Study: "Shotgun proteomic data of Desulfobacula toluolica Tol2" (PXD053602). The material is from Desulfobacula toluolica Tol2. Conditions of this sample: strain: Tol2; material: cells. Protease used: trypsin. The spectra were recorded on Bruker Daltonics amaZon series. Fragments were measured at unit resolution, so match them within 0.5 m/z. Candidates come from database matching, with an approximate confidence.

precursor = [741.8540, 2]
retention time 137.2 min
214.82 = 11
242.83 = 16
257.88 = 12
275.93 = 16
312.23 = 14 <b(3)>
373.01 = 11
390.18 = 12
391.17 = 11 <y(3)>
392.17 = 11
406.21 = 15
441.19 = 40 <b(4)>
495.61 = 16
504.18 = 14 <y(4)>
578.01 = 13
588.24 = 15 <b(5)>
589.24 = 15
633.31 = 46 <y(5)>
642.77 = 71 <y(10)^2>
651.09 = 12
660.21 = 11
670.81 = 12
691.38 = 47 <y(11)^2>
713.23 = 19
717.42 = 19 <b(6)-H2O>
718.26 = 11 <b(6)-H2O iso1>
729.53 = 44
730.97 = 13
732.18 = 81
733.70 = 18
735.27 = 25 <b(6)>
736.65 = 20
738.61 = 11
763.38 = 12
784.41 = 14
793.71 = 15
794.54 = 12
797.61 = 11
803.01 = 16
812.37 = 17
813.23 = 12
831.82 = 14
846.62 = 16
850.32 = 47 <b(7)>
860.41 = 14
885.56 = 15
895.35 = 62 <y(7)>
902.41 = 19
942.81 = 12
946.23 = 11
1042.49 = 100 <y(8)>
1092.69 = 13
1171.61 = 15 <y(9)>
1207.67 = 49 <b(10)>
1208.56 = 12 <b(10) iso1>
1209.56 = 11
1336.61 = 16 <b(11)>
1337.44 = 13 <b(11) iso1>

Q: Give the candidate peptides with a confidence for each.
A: TPLEFFDELDEK - confident, 99%

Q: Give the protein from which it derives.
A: AMP-dependent synthetase and ligase (TOL2_C05060, K0N3I0), residues 295 to 306.